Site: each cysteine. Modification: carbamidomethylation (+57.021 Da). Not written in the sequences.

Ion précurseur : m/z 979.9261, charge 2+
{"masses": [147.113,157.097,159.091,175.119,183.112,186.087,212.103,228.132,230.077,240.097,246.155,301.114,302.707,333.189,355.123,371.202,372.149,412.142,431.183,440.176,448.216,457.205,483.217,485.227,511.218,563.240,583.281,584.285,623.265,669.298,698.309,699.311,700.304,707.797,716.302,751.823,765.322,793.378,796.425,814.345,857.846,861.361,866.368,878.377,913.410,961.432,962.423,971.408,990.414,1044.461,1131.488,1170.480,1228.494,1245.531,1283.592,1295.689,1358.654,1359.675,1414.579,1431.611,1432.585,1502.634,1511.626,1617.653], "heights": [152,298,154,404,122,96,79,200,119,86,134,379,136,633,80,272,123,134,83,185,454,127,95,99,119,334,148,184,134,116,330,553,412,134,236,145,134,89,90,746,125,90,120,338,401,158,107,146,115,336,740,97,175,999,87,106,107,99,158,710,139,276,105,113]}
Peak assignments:
1245.531	y(11)
814.345	y(7)
1131.488	y(10)
1431.611	y(12)
333.189	y(3)
448.216	y(4)
700.304	y(6)
175.119	y(1)
913.410	y(8)
301.114	int AND
1044.461	y(9)
563.240	y(5)
157.097	b(2)
1502.634	y(13)
716.302	y(12)++
228.132	b(3)
440.176	b(5)-NH3
1228.494	y(11)-NH3
1414.579	y(12)-NH3
159.091	immonium W
971.408	precursor-NH3++
751.823	y(13)++
623.265	y(11)++
707.797	y(12)-NH3++
246.155	y(2)
457.205	b(5)
857.846	y(15)-NH3++
372.149	int ANDA
866.368	y(15)++
511.218	b(6)-NH3
230.077	int ND
1617.653	y(14)
1511.626	b(14)
186.087	int AN
431.183	y(4)-NH3
First choice: GVANDAWNSMVNHDDSAR
Confidence: 99%
Modified residues: none; Monoisotopic mass: 1957.8337 Da; Backbone bonds with an ion: 16 of 17; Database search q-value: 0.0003; Protein: Putative cuticle collagen 80 (col-80, Q09456); Taxon: Caenorhabditis elegans; Stretches of unproven order: G1-V2

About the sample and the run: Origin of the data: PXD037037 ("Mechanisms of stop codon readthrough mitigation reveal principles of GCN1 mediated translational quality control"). Organisms in this study: Caenorhabditis elegans and Homo sapiens. For digestion, trypsin was used. Spectra were recorded on Q Exactive HF using HCD fragmentation.